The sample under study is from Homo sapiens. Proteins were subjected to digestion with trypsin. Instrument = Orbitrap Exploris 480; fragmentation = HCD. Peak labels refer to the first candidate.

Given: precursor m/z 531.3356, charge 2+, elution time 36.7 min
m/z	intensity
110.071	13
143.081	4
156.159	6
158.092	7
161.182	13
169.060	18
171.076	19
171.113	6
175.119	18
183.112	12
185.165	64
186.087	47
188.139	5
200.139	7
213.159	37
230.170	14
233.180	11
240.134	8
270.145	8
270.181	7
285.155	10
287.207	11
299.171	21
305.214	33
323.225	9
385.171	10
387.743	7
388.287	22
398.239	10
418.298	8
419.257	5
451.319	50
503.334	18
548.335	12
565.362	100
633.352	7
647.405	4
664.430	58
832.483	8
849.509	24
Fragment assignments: 158.092 int(GQ-28), 171.113 int(LG), 185.165 a2, 186.087 int(GQ), 213.159 b2, 270.181 b3, 285.155 int(GQV), 299.171 int(LGQ), 305.214 intact tag, 398.239 b4, 451.319 y1, 548.335 y2-17, 565.362 y2, 647.405 y3-17, 664.430 y3, 832.483 y5-17, 849.509 y5
Candidates, best first:
  VLGQVNK(+304.21) (confidence 98%)
Mods: a TMTpro tag on K7
Calculated mass: 1060.6565 Da
Error: +0.1 ppm
Bonds covered: 5 of 6
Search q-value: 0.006
Protein match: Complement C5 (C5, P01031)
Species: Homo sapiens
Precursor neutral mass: 1060.657 Da